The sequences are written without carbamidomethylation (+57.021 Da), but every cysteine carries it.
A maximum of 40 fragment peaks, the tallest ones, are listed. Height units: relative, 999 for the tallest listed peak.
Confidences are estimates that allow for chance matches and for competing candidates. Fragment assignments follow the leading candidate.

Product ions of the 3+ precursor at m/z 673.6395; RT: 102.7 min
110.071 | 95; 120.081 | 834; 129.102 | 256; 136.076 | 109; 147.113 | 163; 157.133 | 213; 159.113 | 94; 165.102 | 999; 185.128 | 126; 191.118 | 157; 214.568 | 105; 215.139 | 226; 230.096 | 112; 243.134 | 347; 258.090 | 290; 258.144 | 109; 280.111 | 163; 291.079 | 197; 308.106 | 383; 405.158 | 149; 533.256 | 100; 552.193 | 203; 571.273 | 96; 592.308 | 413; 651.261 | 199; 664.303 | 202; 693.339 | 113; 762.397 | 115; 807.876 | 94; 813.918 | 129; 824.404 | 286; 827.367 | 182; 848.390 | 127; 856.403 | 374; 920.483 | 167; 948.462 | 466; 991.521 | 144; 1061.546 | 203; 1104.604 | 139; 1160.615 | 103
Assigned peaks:
* 120.081 = Imm-F
* 948.462 = y8
* 308.106 = b2
* 856.403 = y14^2
* 824.404 = y14-CH4SO^2
* 129.102 = y1-H2O
* 552.193 = internal PCFM[Oxidation]
* 1061.546 = y9
* 651.261 = internal PCFM[Oxidation]V
* 147.113 = y1
* 280.111 = a2
* 405.158 = b3
* 762.397 = y6
* 258.144 = y2-NH3
* 1160.615 = y10
* 533.256 = y4
* 571.273 = y14^3
* 807.876 = y13^2
Best hit: FCPCFM[Oxidation]VIGETKEEQK 99%
Modifications: oxidation on M6
Theoretical neutral mass: 2017.8948 Da
Error: +0.9 ppm
Explained intensity: 48%
Cleavages seen: 8 of 15
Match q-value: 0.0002
Measured neutral mass: 2017.897 Da
Order not shown by the fragments: F1-C2, C4-M6, G9-E10, T11-K12, E13-Q15

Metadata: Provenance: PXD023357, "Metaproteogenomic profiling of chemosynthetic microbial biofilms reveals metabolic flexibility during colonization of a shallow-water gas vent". Protease: trypsin.